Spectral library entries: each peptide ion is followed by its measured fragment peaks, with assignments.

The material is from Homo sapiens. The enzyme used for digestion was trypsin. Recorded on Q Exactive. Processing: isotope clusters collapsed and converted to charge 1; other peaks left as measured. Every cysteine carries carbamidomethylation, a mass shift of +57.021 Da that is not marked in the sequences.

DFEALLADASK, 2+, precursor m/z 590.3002
120.082 43 imm. F
129.103 17 y1-H2O
130.087 10 y1-NH3
133.087 11
136.077 11
143.082 5
147.114 19 y1
157.135 8 int AL-CO
173.130 4
175.088 10
175.120 4
185.130 8 int AL
197.130 4
199.182 5
201.089 7 int EA
201.125 8
211.109 9
217.100 6
218.151 15
228.136 22
234.147 13 y2
235.109 100 a2
263.106 37 b2
300.158 12 int LAD
305.184 17 y3
314.172 7 int EAL
333.178 10
376.190 15
392.148 13 b3
420.212 13 y4
464.223 5
491.250 19 y5
577.305 6
604.334 16 y6
692.332 6
717.418 10 y7
788.456 11 y8
839.403 7
917.497 6 y9
952.490 5
Confidence in the match: 0.99

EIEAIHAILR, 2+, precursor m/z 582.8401
120.082 21
129.067 9
129.103 17
130.087 6
136.077 15
140.145 6
147.114 10
159.078 18
159.093 7
173.130 7
175.120 32 y1
185.166 11
187.073 17
197.130 30
201.089 13 int EA
201.125 11
204.136 9
209.105 10 int HA
213.161 6
215.141 78 a2
225.125 18 b2-H2O
243.136 19 b2
271.177 8 y2-NH3
288.205 7 y2
322.189 16 int AIH
354.168 20 b3-H2O
372.179 12 b3
390.239 9
401.290 12 y3
472.328 39 y4
522.275 10
540.306 12
592.360 7 y5-NH3
609.387 100 y5
722.474 30 y6
793.510 35 y7
878.442 7
904.546 13 y8-H2O
922.555 63 y8
952.483 10
Confidence in the match: 0.99

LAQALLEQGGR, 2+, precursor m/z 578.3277
120.082 26
129.103 24
133.044 18
136.077 82
147.114 16
157.135 39 a2
158.094 15 y1-NH3
166.087 44
175.120 40 y1
178.135 18
185.130 26 b2
200.104 22
215.141 13
223.157 90
232.142 18 y2
235.146 31
251.152 35
271.139 18
294.182 21
313.189 29 b3
338.185 14
417.224 26 y4
441.213 15
522.270 17
546.266 43 y5
564.283 13
659.352 66 y6
665.334 16
692.339 18
772.438 63 y7
779.375 15
805.427 13
843.474 73 y8
892.458 49
906.472 100
908.461 27
953.526 14 y9-H2O
954.515 13 y9-NH3
971.551 14
1019.558 23
Confidence in the match: 0.99

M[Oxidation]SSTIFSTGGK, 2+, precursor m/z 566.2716
120.082 27 imm. F
126.056 10
129.067 12
129.103 48 y1-H2O
130.087 25 y1-NH3
136.077 36
143.083 27
147.114 41 y1
153.067 13
171.078 30 b2-CH4SO
175.120 26
178.054 30
187.145 14 int TI-CO
189.088 11 int ST
199.182 37
204.136 19 y2
207.081 36 a2
215.141 13 int TI
235.076 39 b2
240.100 25
258.110 18 b3-CH4SO
259.094 13
260.199 17
261.158 54 y3
284.162 10
362.206 48 y4
431.230 13 y5-H2O
449.238 64 y5
498.187 14
578.300 10 y6-H2O
596.309 100 y6
602.329 11
627.245 10
709.392 34 y7
758.360 13
810.442 20 y8
886.432 12
887.423 15
897.470 17 y9
943.437 9
Confidence in the match: 0.99